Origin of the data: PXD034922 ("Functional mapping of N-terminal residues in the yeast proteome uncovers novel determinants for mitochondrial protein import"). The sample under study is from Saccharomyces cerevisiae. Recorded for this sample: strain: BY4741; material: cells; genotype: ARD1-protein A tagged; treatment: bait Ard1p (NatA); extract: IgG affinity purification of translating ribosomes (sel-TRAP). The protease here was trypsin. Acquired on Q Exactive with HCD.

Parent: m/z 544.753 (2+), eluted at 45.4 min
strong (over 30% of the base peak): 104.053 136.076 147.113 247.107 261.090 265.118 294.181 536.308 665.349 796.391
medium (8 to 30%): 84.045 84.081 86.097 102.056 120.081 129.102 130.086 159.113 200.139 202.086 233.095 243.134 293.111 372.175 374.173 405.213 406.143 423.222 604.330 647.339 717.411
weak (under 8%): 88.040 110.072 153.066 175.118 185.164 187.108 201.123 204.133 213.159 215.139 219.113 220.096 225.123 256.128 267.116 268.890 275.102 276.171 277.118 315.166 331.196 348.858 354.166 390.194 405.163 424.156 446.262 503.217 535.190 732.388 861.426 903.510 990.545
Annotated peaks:
m/z 147.113: y1
m/z 294.181: y2
m/z 423.222: y3
m/z 536.308: y4
m/z 665.349: y5
m/z 796.391: y6
m/z 293.111: b2
m/z 424.156: b3
m/z 129.102: y1-H2O
m/z 130.086: y1-NH3
m/z 276.171: y2-H2O
m/z 405.213: y3-H2O
m/z 647.339: y5-H2O
m/z 275.102: b2-H2O
m/z 406.143: b3-H2O
m/z 535.190: b4-H2O
m/z 102.056: a1
m/z 265.118: a2
m/z 215.139: int(EL-CO)
m/z 225.123: int(EL-H2O)
m/z 233.095: int(ME-CO)
m/z 243.134: int(EL)
m/z 261.090: int(ME)
m/z 277.118: int(EF)
m/z 354.166: int(ELE-H2O)
m/z 372.175: int(ELE)
m/z 374.173: int(MEL)
m/z 503.217: int(MELE)
m/z 84.045: immonium E-H2O
m/z 84.081: immonium K-NH3
m/z 86.097: immonium L/I
m/z 104.053: immonium M
m/z 120.081: immonium F
m/z 136.076: immonium Y
Rank 1: EYMELEFK, very strong
Modified residues: none
Calculated monoisotopic mass: 1087.4896 Da
Explained intensity: 79%
Backbone bonds with an ion: 6 of 7
From protein: 5'-3' exoribonuclease 1 (XRN1, P22147)
Position in protein: 255-262
Stretches of unproven order: E1-Y2